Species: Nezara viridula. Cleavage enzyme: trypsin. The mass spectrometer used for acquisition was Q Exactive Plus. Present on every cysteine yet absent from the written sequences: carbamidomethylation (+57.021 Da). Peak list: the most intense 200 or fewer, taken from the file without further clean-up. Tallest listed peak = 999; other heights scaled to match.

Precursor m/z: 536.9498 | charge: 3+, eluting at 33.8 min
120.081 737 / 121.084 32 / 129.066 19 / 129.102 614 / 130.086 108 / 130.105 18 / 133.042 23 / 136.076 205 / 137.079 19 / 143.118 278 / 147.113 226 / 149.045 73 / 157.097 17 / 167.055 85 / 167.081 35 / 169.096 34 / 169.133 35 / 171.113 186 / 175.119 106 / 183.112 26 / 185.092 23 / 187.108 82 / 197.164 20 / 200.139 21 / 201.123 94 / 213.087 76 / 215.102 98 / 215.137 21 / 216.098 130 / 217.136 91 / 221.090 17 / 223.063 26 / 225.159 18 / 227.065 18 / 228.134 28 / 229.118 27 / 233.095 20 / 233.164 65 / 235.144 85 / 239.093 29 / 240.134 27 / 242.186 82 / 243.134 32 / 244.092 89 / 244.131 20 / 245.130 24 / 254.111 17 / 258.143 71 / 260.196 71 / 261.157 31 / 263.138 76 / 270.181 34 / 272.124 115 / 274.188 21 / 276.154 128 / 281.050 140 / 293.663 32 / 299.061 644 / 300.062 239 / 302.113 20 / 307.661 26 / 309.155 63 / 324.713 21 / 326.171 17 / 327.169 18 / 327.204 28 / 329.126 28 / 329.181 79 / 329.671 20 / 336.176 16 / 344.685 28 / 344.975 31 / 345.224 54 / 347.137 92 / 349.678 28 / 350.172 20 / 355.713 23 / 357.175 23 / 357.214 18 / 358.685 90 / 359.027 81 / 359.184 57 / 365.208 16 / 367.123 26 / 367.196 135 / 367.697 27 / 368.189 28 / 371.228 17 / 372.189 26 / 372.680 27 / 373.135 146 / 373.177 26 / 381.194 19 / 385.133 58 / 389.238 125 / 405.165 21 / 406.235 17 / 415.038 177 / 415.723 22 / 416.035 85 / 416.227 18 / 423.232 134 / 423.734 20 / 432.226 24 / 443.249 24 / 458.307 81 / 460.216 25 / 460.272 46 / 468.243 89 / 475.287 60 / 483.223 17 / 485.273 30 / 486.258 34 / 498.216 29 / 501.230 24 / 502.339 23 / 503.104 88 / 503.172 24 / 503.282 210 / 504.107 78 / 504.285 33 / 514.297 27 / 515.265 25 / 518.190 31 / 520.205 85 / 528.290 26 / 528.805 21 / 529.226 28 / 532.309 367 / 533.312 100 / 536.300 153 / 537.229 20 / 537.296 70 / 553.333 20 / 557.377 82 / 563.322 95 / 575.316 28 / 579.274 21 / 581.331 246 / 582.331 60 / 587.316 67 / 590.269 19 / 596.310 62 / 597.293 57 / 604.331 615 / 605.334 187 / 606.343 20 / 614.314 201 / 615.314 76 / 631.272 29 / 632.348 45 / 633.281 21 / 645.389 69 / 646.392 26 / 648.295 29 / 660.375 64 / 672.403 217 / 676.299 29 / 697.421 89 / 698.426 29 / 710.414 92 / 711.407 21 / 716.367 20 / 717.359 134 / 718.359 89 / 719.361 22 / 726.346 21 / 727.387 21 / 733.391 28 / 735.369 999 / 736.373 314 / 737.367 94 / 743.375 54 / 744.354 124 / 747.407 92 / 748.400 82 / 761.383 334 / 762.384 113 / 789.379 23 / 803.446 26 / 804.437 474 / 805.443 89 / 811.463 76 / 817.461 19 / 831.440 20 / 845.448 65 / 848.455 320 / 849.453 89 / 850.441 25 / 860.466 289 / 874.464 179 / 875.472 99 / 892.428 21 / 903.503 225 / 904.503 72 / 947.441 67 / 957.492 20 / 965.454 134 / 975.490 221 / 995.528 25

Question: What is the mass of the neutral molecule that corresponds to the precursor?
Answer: Take the m/z, subtract 1.00728, multiply what remains by 3, and you get 1607.828 Da.

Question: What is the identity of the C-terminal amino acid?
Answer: Lysine, symbol K.

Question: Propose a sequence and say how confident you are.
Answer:
1) LKDQEFLMTNLEK (confidence 99%)

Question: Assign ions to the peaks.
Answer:
- y1+, 147.113
- y2+, 276.154
- y3+, 389.238
- y4+, 503.282
- y5+, 604.331
- y6+, 735.369
- y6++, 368.189
- y7+, 848.455
- y8+, 995.528
- b2+, 242.186
- b3+, 357.214
- b4+, 485.273
- b5+, 614.314
- b5++, 307.661
- b6+, 761.383
- b6++, 381.194
- b7+, 874.464
- y1-H2O+, 129.102
- y1-NH3+, 130.086
- y2-H2O+, 258.143
- y3-H2O+, 371.228
- y4-NH3+, 486.258
- y5-H2O++, 293.663
- y6-H2O+, 717.359
- y7-H2O++, 415.723
- b2-NH3+, 225.159
- b4-NH3+, 468.243
- b5-NH3+, 597.293
- b6-H2O+, 743.375
- b6-NH3+, 744.354
- b6-H2O++, 372.189
- b6-NH3++, 372.680
- a6+, 733.391
- internal MTN-H2O, 329.126
- internal TNL, 329.181
- internal MTN, 347.137
- internal NLE, 357.175
- internal DQE, 373.135
- internal KDQE, 501.230
- internal DQEF, 520.205
- imm(F), 120.081
- imm(F) 13C, 121.084
- y1-H2O+ 13C, 130.105
- b6-NH3++ 13C, 373.177
- y7-H2O++ 13C, 416.227
- y4+ 13C, 504.285
- y5+ 13C, 605.334
- y5+ 13C2, 606.343
- b5+ 13C, 615.314
- y6-H2O+ 13C, 718.359
- y6-H2O+ 13C2, 719.361
- y6+ 13C, 736.373
- b6+ 13C, 762.384
- y7+ 13C, 849.453
- b7+ 13C, 875.472
Probably mixed in: VDGMDVLAVR (2+), giving y1+ 175.119, b2+ 215.102, b3+ 272.124, y2+ 274.188, y3+ 345.224, y4+ 458.307, b5+ 518.190, y5+ 557.377, y6+ 672.403, y7+ 803.446, y8+ 860.466, y9+ 975.490